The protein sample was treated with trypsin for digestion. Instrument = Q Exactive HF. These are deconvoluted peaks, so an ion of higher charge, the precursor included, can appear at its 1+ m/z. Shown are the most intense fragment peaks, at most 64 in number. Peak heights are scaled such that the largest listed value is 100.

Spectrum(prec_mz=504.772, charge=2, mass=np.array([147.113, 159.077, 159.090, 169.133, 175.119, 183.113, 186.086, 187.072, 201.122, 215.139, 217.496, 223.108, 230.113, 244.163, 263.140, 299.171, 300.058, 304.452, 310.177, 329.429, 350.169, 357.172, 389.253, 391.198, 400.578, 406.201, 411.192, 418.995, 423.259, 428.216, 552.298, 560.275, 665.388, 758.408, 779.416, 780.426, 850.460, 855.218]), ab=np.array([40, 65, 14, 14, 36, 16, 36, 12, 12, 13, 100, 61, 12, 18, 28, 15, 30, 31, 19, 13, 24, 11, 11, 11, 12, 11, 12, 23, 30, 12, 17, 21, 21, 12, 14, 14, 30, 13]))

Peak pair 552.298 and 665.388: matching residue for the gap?
A residue mass of 113.084, that of leucine or isoleucine (L/I), matches the observed gap of 113.090.

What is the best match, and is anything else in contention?
SAANLEYLK (99%)

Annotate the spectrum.
159.077 = b2, 147.113 = y1, 850.460 = y7, 423.259 = y3, 665.388 = y5, 552.298 = y4, 299.171 = internal ANL, 780.426 = y6 isotope, 779.416 = y6, 230.113 = b3